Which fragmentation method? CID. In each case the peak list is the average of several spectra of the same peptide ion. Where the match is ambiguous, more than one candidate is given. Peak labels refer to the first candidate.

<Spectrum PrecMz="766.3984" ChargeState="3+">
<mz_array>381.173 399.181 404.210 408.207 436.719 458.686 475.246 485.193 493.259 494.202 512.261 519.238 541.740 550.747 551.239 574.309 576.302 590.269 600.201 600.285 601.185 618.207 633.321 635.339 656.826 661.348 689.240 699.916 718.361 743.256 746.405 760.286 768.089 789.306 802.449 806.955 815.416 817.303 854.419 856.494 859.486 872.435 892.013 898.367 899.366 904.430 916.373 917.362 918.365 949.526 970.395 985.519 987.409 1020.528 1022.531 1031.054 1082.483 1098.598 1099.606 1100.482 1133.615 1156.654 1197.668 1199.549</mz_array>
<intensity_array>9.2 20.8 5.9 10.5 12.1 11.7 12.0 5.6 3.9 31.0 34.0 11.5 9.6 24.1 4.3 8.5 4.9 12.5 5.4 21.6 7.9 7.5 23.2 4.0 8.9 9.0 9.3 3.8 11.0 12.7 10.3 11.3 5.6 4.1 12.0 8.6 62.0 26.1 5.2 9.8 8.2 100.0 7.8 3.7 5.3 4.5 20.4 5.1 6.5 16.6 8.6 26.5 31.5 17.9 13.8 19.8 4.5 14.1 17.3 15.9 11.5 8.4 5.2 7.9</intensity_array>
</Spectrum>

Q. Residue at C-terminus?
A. The residue is lysine (K).

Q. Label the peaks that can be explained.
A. 475.246 y4, 574.309 y5 +V, 661.348 y6 +S, 718.361 y7 +G, 815.416 y8 +P, 408.207 y8++, 872.435 y9 +G, 436.719 y9++, 985.519 y10 +I, 493.259 y10++, 1098.598 y11 +L, 1197.668 y12 +V, 618.207 b5, 689.240 b6 +A, 760.286 b7 +A, 817.303 b8 +G, 916.373 b9 +V, 987.409 b10 +A, 1100.482 b11 +L, 1199.549 b12 +V, 854.419 y9-H2O, 600.201 b5-H2O, 601.185 b5-NH3, 743.256 b7-NH3, 898.367 b9-H2O, 970.395 b10-NH3, 1082.483 b11-H2O, 789.306 a8, 917.362 b9 iso1, 1099.606 y11 iso1

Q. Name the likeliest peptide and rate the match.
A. QDDMQAAGVALVLIGPGSVEQAK
Match confidence: 0.99
Also possible: none close

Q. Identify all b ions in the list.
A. b5, b6, b7, b8, b9, b10, b11 and b12.